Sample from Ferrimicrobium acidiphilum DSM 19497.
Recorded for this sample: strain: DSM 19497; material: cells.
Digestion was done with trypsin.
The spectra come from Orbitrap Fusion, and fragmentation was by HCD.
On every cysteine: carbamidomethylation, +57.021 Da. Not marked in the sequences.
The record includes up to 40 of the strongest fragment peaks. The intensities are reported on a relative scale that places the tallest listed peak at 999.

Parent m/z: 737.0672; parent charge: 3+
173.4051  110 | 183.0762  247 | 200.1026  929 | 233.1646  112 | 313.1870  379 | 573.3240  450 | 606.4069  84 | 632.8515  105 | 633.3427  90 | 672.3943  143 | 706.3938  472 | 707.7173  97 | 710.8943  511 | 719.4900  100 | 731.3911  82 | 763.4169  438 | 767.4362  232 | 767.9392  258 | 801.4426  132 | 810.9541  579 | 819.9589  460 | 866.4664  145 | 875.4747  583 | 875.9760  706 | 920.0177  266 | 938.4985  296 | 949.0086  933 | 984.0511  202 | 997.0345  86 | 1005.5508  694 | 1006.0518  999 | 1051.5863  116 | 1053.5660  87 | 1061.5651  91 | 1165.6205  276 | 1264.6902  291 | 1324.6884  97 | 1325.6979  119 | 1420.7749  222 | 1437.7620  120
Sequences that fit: {"AQLFESLGVVNIHQ(deam)VPTLDK": "confident, 99%"}
Molecular formula: C100H161N25O31; Theoretical neutral mass: 2208.1790 Da; Mass error: +0.3 ppm; Intensity explained: 76%; Bond coverage: 13 of 19; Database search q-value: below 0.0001; Protein: Large ribosomal subunit protein uL5 (rplE, A0A0D8FXN9); Taxon: Ferrimicrobium acidiphilum; Neutral mass: 2208.180 Da; Stretches of unproven order: A1-Q2, G8-V9, P16-K20
Matched peaks: 183.0762 is b2-NH3, 200.1026 is b2, 313.1870 is b3, 573.3240 is y5, 632.8515 is y11^2, 672.3943 is y6, 710.8943 is y13^2, 731.3911 is precursor-NH3^3, 767.4362 is y14^2, 767.9392 is y14^2 isotope, 801.4426 is y7, 810.9541 is y15^2, 866.4664 is y16-H2O^2, 875.4747 is y16^2, 875.9760 is y16^2 isotope, 938.4985 is y8, 949.0086 is y17^2, 997.0345 is y18-NH3^2, 1005.5508 is y18^2, 1006.0518 is y18^2 isotope, 1051.5863 is y9, 1165.6205 is y10, 1264.6902 is y11, 1420.7749 is y13